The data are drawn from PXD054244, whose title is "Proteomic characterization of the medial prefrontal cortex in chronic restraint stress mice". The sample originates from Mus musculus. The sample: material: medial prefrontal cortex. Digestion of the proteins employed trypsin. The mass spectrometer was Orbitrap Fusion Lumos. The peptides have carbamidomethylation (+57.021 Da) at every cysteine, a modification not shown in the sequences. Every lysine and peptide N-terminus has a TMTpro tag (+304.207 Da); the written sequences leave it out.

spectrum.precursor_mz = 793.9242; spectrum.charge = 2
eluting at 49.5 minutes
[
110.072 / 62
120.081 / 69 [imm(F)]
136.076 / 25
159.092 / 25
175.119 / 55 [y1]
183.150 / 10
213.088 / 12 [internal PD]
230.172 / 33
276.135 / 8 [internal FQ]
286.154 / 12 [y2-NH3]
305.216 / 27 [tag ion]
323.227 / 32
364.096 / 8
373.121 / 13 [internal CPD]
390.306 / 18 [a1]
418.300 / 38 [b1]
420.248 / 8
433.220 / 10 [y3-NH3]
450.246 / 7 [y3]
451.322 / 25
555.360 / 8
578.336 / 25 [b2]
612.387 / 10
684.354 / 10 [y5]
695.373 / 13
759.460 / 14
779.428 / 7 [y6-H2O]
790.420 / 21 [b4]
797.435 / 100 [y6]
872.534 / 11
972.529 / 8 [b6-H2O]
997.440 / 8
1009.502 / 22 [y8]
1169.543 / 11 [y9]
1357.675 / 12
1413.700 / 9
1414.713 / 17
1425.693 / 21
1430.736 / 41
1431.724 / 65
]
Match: LCPDISFFQR
Posterior probability: 99%
Mods: only the fixed ones
Formula: C66[13C]7H112N16[15N]2O19S
Theoretical neutral mass: 1585.8247 Da
Precursor error: +5.7 ppm
Backbone bonds with an ion: 6 of 9
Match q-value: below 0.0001
Organism: Mus musculus